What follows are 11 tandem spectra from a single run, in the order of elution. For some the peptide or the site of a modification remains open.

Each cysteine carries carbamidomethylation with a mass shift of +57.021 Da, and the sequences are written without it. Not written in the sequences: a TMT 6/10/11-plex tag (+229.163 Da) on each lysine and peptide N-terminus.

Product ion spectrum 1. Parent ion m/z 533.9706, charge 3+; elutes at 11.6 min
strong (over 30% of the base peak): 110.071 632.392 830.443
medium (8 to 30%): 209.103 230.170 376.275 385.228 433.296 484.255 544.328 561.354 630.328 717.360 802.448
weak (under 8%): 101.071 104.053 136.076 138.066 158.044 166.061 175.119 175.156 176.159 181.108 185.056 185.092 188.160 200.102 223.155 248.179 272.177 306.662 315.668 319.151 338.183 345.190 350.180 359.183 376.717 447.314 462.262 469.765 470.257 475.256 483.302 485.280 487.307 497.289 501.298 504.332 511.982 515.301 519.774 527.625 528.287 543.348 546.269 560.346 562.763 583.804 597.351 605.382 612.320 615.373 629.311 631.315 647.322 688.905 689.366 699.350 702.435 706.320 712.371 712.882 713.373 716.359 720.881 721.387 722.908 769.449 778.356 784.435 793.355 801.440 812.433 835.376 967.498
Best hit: SRAPQLHLEYR via the M+1 peak (confidence 35%) / AFLFGNDTQK via the M+1 peak (confidence 5%) / another sequence or form (confidence 60%)
Another sequence also explains some of the peaks.
Identified fragments, taking the likeliest candidate: 101.071 immonium Q | 110.071 immonium H | 136.076 immonium Y | 175.119 y1 | 230.170 cleaved tag | 338.183 y2 | 350.180 y5-H2O 2+ | 359.183 y5 2+ | 376.717 b5-NH3 2+ | 385.228 b5 2+ | 501.298 b7-H2O 2+ | 519.774 y8-NH3 2+ | 527.625 precursor-H2O 3+ | 528.287 y8 2+ | 699.350 y5-H2O | 712.882 b10 2+ | 717.360 y5 | 769.449 b5 | 812.433 y6-H2O | 830.443 y6

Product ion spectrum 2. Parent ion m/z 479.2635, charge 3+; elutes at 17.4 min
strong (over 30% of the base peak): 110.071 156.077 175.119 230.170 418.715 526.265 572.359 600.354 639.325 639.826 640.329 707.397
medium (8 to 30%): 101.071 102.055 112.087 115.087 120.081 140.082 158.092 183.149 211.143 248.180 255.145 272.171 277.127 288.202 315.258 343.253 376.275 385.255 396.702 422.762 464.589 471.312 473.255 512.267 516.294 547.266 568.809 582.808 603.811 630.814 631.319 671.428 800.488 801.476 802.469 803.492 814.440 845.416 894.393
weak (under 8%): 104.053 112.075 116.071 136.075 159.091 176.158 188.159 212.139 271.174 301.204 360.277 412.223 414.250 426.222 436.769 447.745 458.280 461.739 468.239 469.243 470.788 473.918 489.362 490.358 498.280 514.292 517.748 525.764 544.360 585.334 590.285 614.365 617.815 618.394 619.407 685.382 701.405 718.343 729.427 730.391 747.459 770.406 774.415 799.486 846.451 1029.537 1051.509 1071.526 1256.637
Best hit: none found

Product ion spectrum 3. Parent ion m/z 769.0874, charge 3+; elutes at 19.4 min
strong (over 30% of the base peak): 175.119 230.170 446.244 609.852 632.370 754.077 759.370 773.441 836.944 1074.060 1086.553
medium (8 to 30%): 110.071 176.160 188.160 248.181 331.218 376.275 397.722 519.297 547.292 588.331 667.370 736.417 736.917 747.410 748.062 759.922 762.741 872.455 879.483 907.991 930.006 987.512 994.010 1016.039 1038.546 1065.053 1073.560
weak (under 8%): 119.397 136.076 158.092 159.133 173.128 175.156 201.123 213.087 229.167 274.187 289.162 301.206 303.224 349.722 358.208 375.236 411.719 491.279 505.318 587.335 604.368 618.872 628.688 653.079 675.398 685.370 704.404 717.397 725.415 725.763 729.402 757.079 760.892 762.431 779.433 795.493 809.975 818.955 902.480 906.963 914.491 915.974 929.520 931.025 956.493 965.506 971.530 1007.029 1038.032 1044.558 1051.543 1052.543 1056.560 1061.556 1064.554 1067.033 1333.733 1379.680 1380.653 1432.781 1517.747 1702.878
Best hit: TDTPDIVDNKDGTVTVR via the M+1 peak (confidence 99%)
Matched intensity: 59%
Bonds covered: 13 of 16
Identified fragments: 158.092 y1-NH3 | 173.128 int TV-CO | 175.119 y1 | 201.123 int TV | 213.087 int PD | 230.170 cleaved tag | 274.187 y2 | 303.224 a1 | 331.218 b1 | 358.208 y3-NH3 | 375.236 y3 | 446.244 b2 | 519.297 a3 | 547.292 b3 | 587.335 int DNK | 609.852 y9 2+ | 632.370 y6 | 667.370 y10 2+ | 729.402 y7-H2O | 747.410 y7 | 759.370 b5 | 762.741 precursor-H2O 3+ | 773.441 y12 2+ | 779.433 b10 2+ | 836.944 b11 2+ | 872.455 b6 | 879.483 y14 2+ | 906.963 b13-H2O 2+ | 915.974 b13 2+ | 930.006 y15 2+ | 956.493 b14-H2O 2+ | 965.506 b14 2+ | 971.530 b7 | 987.512 y16 2+ | 1007.029 b15-H2O 2+ | 1016.039 b15 2+ | 1056.560 b16-H2O 2+ | 1086.553 b8 | 1333.733 y10 | 1432.781 y11

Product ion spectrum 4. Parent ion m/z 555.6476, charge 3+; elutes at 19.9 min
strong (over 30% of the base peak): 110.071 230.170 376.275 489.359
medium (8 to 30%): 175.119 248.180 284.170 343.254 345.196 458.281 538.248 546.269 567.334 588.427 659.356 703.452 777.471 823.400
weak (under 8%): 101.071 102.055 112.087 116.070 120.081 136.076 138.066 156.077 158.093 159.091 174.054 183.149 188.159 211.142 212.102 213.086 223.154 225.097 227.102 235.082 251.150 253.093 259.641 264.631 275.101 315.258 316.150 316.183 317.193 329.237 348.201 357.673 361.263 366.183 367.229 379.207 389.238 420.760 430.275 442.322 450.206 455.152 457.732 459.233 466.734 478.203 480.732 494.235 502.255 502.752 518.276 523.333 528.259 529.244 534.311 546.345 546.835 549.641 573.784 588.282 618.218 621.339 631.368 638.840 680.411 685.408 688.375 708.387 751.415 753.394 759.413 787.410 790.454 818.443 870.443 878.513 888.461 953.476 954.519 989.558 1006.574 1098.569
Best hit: N(deam)NSLQTPLHIAAR (confidence 95%)
Matched intensity: 45%
Bonds covered: 11 of 12
Source protein: Serine/threonine-protein phosphatase 6 regulatory ankyrin repeat subunit B (ANKRD44, Q5F478)
Identified fragments: 101.071 immonium Q | 110.071 immonium H | 112.087 immonium R-NH3 | 158.093 y1-NH3 | 175.119 y1 | 230.170 cleaved tag | 284.170 y5 2+ | 317.193 y3 | 345.196 b1 | 348.201 int PLH | 389.238 y7 2+ | 430.275 y4 | 459.233 b2 | 518.276 a3 | 528.259 b3-H2O | 529.244 b3-NH3 | 546.269 b3 | 549.641 precursor-H2O 3+ | 567.334 y5 | 659.356 b4 | 680.411 y6 | 759.413 a5 | 777.471 y7 | 787.410 b5 | 870.443 b6-H2O | 878.513 y8 | 888.461 b6 | 989.558 y9-NH3 | 1006.574 y9

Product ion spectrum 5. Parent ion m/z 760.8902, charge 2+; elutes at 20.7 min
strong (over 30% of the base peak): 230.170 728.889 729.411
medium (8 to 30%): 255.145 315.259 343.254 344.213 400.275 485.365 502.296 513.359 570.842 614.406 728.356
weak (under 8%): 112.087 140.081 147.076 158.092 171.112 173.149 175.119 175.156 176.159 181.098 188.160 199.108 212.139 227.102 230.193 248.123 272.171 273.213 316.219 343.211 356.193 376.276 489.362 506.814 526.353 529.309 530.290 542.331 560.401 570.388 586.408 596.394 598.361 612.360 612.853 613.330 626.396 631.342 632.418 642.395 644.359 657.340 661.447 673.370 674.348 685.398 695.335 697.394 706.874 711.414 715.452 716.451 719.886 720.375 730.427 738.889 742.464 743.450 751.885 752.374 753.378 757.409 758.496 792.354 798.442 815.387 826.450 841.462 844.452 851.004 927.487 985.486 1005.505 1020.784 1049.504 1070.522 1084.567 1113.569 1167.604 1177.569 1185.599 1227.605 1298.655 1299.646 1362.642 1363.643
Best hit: NWM(ox)N(deam)SLGVTPR (confidence 95%)
Matched intensity: 43%
Bonds covered: 8 of 10
Source protein: Lymphocyte cytosolic protein 1 (LCP1, A0A8V0XLM7)
Identified fragments: 112.087 immonium R-NH3 | 158.092 y1-NH3 | 175.119 y1 | 230.170 cleaved tag | 255.145 y2-NH3 | 272.171 y2 | 316.219 a1 | 344.213 b1 | 356.193 y3-NH3 | 502.296 a2 | 529.309 y5 | 530.290 b2 | 613.330 b3-CH4SO | 642.395 y6 | 711.414 y7-H2O | 728.356 b4-CH4SO | 728.889 precursor-CH4SO 2+ | 751.885 precursor-H2O 2+ | 752.374 precursor-NH3 2+ | 792.354 b4 | 815.387 b5-CH4SO | 844.452 y8 | 927.487 y9-CH4SO | 1084.567 b8-CH4SO | 1113.569 y10-CH4SO | 1177.569 y10

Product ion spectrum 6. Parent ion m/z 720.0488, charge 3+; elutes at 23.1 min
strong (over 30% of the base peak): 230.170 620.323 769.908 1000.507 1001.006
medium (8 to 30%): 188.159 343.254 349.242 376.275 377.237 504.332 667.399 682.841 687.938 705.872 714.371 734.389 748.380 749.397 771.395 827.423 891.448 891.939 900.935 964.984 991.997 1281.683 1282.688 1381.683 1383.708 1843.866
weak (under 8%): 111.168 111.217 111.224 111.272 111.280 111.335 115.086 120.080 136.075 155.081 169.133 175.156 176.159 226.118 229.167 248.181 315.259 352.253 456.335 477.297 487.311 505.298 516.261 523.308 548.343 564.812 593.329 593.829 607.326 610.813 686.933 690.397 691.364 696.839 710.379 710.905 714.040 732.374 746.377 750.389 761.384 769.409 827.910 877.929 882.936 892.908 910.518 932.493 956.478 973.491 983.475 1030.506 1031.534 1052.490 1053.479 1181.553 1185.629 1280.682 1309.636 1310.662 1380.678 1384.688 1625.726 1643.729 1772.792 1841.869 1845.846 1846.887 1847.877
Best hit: unidentified

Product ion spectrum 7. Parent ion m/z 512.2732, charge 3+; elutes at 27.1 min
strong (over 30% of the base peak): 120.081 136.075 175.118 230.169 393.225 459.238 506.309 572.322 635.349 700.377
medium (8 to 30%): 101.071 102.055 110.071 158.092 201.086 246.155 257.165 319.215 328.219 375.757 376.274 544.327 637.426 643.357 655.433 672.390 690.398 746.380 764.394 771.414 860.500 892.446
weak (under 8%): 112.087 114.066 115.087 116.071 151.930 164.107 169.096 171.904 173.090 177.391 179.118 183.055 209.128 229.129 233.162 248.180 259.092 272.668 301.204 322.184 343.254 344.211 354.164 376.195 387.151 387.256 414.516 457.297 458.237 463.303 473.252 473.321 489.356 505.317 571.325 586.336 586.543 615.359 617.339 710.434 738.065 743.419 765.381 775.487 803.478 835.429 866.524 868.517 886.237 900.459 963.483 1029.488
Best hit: NN(deam)LAGAEELFAR (confidence 95%)
Matched intensity: 62%
Bonds covered: 11 of 11
Identified fragments: 102.055 immonium E | 112.087 immonium R-NH3 | 120.081 immonium F | 158.092 y1-NH3 | 173.090 int AE-CO | 175.118 y1 | 201.086 int AE | 229.129 y2-NH3 | 230.169 cleaved tag | 246.155 y2 | 259.092 int EE | 344.211 b1 | 376.195 y3-NH3 | 387.151 int GAEE | 393.225 y3 | 459.238 b2 | 506.309 y4 | 544.327 a3 | 572.322 b3 | 617.339 y5-H2O | 635.349 y5 | 643.357 b4 | 700.377 b5 | 743.419 a6 | 746.380 y6-H2O | 764.394 y6 | 771.414 b6 | 835.429 y7 | 892.446 y8 | 900.459 b7 | 963.483 y9 | 1029.488 b8

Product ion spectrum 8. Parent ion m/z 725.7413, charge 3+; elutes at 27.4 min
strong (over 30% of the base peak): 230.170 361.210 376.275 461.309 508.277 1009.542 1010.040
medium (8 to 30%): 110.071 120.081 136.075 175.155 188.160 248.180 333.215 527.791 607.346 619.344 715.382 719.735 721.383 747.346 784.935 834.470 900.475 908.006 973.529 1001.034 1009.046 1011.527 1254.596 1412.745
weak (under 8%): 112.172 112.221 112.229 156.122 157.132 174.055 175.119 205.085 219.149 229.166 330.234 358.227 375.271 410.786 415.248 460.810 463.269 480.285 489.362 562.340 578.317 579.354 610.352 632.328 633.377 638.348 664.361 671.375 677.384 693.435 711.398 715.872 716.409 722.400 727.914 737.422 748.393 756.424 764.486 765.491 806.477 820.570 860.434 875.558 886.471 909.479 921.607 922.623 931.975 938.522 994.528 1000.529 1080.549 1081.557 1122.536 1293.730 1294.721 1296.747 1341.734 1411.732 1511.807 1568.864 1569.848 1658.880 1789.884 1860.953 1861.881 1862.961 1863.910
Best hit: MFVGGLSW(diox)DTSKK (confidence 85%) / another sequence or form (confidence 15%)
Matched intensity: 50%
Bonds covered: 9 of 12
Identified fragments: 120.081 immonium F | 230.170 cleaved tag | 333.215 a1 | 361.210 b1 | 376.275 y1 | 410.786 y3 2+ | 461.309 y4 2+ | 480.285 a2 | 508.277 b2 | 579.354 a3 | 607.346 b3 | 619.344 y6-NH3 2+ | 664.361 b4 | 671.375 y7 2+ | 719.735 precursor-H2O 3+ | 721.383 b5 | 727.914 y8 2+ | 756.424 y9 2+ | 784.935 y10 2+ | 806.477 a6 | 820.570 y3 | 834.470 b6 | 900.475 b12 2+ | 908.006 y12 2+ | 921.607 y4 | 1254.596 b9 | 1341.734 y7 | 1568.864 y10

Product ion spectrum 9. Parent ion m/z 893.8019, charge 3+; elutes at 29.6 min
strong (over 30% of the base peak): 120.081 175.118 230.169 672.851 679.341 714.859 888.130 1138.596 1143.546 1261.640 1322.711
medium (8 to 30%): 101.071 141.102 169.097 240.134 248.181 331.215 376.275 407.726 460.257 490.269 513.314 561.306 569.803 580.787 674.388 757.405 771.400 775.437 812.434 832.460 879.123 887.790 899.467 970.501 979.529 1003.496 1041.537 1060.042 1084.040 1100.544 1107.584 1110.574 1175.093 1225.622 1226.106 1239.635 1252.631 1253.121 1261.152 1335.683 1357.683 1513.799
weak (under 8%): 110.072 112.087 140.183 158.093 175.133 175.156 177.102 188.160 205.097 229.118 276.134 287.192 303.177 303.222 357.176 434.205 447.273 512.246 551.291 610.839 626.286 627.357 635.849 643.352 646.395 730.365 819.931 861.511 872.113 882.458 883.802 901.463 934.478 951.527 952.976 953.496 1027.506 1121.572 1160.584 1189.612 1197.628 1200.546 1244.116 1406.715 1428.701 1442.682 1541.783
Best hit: TETITGFQIDAIPAASGQNPIQR plus a sodium ion in place of a proton (+21.982 Da), site not determined (confidence 90%)
Source protein: Fibronectin (FN1, P11722)
Identified fragments: 101.071 immonium Q | 112.087 immonium R-NH3 | 120.081 immonium F | 141.102 int PA-CO | 158.093 y1-NH3 | 169.097 int PA | 175.118 y1 | 177.102 int GF-CO | 205.097 int GF | 230.169 cleaved tag | 240.134 int PAA | 276.134 int FQ | 303.177 y2 | 303.222 a1 | 331.215 b1 | 434.205 int TGFQ | 460.257 b2 | 512.246 int PAASGQ | 513.314 y4 | 561.306 b3 | 569.803 y11 2+ | 627.357 y5 | 646.395 a4 | 674.388 b4 | 730.365 y14 2+ | 775.437 b5 | 812.434 y7 | 832.460 b6 | 887.790 precursor-H2O 3+ | 888.130 precursor-NH3 3+ | 899.467 y8 | 951.527 a7 | 952.976 y18 2+ | 970.501 y9 | 979.529 b7 | 1003.496 y19 2+ | 1041.537 y10 | 1060.042 y20 2+ | 1107.584 b8 | 1110.574 y21 2+ | 1121.572 y11-NH3 | 1138.596 y11 | 1175.093 y22 2+ | 1322.711 y13 | 1357.683 b10 | 1428.701 b11 | 1442.682 y14-NH3 | 1513.799 a12 | 1541.783 b12

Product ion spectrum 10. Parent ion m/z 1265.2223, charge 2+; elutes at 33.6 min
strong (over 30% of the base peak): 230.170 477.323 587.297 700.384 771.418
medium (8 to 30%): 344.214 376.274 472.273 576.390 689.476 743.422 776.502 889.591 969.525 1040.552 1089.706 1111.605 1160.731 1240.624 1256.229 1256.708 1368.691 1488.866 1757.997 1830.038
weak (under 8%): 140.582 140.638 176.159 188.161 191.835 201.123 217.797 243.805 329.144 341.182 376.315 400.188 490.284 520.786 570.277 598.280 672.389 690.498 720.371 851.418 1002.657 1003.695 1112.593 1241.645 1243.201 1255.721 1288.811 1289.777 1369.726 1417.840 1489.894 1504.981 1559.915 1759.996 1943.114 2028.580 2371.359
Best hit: NQDLAPTAAEQASILSLVTK via the M+1 peak (confidence 99%)
Matched intensity: 82%
Bonds covered: 18 of 19
Source protein: Interleukin enhancer binding factor 2 (ILF2, A0A8V1A7Y0)
Identified fragments: 201.123 int SI | 230.170 cleaved tag | 329.144 int AEQ | 341.182 int APTA | 344.214 b1 | 376.274 y1 | 472.273 b2 | 477.323 y2 | 570.277 b3-NH3 | 576.390 y3 | 587.297 b3 | 598.280 int PTAAEQ | 672.389 a4 | 689.476 y4 | 700.384 b4 | 743.422 a5 | 771.418 b5 | 776.502 y5 | 889.591 y6 | 969.525 b7 | 1002.657 y7 | 1040.552 b8 | 1089.706 y8 | 1111.605 b9 | 1160.731 y9 | 1240.624 b10 | 1255.721 precursor-H2O 2+ | 1256.229 precursor-NH3 2+ | 1288.811 y10 | 1368.691 b11 | 1417.840 y11 | 1488.866 y12 | 1559.915 y13 | 1757.997 y15

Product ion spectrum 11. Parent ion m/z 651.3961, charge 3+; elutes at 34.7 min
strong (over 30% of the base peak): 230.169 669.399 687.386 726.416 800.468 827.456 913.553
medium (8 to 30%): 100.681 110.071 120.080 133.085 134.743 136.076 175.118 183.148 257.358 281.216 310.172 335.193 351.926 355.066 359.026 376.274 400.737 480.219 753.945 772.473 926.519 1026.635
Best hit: Q(deam)LGTGLLLVTGPLAVNR (confidence 85%) / another sequence or form (confidence 15%)
Matched intensity: 57%
Bonds covered: 7 of 16
Identified fragments: 175.118 y1 | 230.169 cleaved tag | 669.399 y6 | 687.386 b5 | 726.416 y7 | 772.473 a6 | 800.468 b6 | 913.553 b7 | 1026.635 b8

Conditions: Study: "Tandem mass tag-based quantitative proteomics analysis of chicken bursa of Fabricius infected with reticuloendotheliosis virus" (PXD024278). The sample was sourced from Gallus gallus. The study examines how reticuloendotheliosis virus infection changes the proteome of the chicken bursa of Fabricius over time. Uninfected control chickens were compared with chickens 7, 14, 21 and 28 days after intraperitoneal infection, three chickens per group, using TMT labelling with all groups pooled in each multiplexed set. Experimental condition: strain: specific-pathogen-free chicken; material: bursa of Fabricius; fraction: 5. The peptides result from digestion with trypsin. Instrument and fragmentation method: Q Exactive Plus, HCD.